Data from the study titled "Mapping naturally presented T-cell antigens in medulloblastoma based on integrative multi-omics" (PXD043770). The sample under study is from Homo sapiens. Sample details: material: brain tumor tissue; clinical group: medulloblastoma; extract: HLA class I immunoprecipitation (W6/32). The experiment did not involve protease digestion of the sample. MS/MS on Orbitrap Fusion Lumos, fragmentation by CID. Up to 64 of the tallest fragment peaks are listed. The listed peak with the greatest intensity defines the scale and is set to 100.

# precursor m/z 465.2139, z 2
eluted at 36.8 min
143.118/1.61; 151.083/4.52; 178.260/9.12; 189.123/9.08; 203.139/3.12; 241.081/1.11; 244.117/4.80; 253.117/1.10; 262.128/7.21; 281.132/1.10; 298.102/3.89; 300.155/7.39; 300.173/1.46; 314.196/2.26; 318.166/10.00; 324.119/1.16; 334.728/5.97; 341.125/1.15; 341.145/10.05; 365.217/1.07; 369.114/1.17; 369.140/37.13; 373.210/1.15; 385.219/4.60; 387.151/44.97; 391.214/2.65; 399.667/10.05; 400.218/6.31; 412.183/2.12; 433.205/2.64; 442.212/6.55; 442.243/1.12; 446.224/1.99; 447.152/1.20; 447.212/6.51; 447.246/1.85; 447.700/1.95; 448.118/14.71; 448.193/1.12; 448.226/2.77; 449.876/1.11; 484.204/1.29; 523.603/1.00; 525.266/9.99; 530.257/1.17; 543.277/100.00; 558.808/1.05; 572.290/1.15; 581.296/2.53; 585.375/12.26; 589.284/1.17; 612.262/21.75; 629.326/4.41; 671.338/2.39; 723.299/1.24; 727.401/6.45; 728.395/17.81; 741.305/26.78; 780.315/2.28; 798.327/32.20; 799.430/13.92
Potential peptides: {"EEGAPQEGI": "near certain"}
PTMs: none
Chemical formula: C38H60N10O17
Precursor mass error: -0.6 ppm
Explained intensity: 63%
Bonds covered: 6 of 8
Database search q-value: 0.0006
Protein match: Alpha-synuclein (SNCA, P37840)
Organism: Homo sapiens
Measured neutral mass: 928.413 Da
Order taken from the database: G3-A4
Peak labels:
mz,ion
189.123,y2
241.081,b2-H2O
298.102,b3-H2O
300.155,y3-H2O
318.166,y3
369.140,b4-H2O
387.151,b4
412.183,internal PQEG
446.224,y4
484.204,b5
525.266,y5-H2O
543.277,y5
612.262,b6
671.338,y7
723.299,b7-H2O
741.305,b7
780.315,b8-H2O
798.327,b8